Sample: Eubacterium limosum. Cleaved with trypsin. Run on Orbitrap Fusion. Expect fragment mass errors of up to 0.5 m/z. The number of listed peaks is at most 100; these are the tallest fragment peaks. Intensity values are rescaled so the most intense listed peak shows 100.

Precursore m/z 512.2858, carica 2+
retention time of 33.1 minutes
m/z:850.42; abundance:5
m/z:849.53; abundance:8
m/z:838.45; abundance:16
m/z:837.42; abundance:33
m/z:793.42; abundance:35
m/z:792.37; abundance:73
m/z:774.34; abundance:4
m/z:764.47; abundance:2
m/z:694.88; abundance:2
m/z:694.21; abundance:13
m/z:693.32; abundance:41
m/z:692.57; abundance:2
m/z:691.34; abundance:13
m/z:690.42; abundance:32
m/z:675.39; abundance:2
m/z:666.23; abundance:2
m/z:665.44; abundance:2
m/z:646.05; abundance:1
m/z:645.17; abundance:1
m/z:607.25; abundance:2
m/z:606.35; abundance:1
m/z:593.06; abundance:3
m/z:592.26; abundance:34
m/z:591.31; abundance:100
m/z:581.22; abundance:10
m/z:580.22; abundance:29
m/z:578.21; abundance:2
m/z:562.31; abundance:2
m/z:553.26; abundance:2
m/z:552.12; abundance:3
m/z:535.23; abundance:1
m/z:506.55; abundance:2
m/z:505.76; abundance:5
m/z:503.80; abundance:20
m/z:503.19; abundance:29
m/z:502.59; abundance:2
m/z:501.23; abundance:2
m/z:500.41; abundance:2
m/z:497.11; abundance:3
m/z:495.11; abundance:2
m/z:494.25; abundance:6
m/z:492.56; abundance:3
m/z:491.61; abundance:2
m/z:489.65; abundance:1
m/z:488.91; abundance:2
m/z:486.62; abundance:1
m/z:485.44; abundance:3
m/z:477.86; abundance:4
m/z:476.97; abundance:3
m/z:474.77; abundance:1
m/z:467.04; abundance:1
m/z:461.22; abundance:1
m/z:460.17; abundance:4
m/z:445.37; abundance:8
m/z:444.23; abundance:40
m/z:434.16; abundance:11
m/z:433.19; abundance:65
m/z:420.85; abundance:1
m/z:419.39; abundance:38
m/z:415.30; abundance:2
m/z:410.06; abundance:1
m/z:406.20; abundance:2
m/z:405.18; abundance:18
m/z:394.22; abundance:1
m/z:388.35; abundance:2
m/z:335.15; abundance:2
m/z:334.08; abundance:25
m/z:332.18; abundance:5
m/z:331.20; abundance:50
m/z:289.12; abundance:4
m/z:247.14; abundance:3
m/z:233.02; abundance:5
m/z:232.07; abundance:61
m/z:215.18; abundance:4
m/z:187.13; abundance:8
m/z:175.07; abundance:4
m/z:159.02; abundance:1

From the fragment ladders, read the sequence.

In neutral form, the 2+ precursor at m/z 512.2858 has a mass of 1022.557 Da.

In the y series, reading runs from the C-terminus and begins at water plus a proton (19.018):
y1 175.07: +156.05 = R
y2 232.07: +57.00 = G
y3 331.20: +99.13 = V
y4 444.23: +113.03 = L/I
y5 591.31: +147.08 = F
y6 690.42: +99.11 = V
y7 837.42: +147.00 = F
Gap between the last y ion and the whole peptide (MH+): 186.14 = perhaps W, or A + D, or E + G, or S + V (order unknown)

Beginning at a proton (1.007), read the b ions from the N-terminus:
b(n) 187.13: +186.12 = perhaps W, or A + D, or E + G, or S + V (order unknown)
b(n) 334.08: +146.95 = F
b(n) 433.19: +99.11 = V
b(n) 580.22: +147.03 = F
b(n) 693.32: +113.10 = L/I
b(n) 792.37: +99.05 = V
b(n) 849.53: +57.16 = G
From the final b ion to the whole peptide (MH+ minus water): 156.02 = R

Combined: <186.12>FVFLVGR. These steps give only the mass of each gap. Read L as L or I.

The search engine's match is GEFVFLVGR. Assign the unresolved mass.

186.12 Da is GE, whose residues add up to 186.064.
Whole peptide: calculated 1022.555 Da, measured 1022.557.

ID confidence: very strong
Matched peaks:
m/z 175.07: y1
m/z 232.07: y2
m/z 331.20: y3
m/z 444.23: y4
m/z 591.31: y5
m/z 690.42: y6
m/z 837.42: y7
m/z 419.39: y7++
m/z 187.13: b2
m/z 334.08: b3
m/z 433.19: b4
m/z 580.22: b5
m/z 693.32: b6
m/z 792.37: b7
m/z 849.53: b8
m/z 774.34: b7-H2O
m/z 405.18: a4
m/z 503.19: prec-H2O++
m/z 434.16: b4 M+1
m/z 445.37: y4 M+1
m/z 581.22: b5 M+1
m/z 592.26: y5 M+1
m/z 691.34: y6 M+1
m/z 694.21: b6 M+1
m/z 793.42: b7 M+1
m/z 838.45: y7 M+1
m/z 850.42: b8 M+1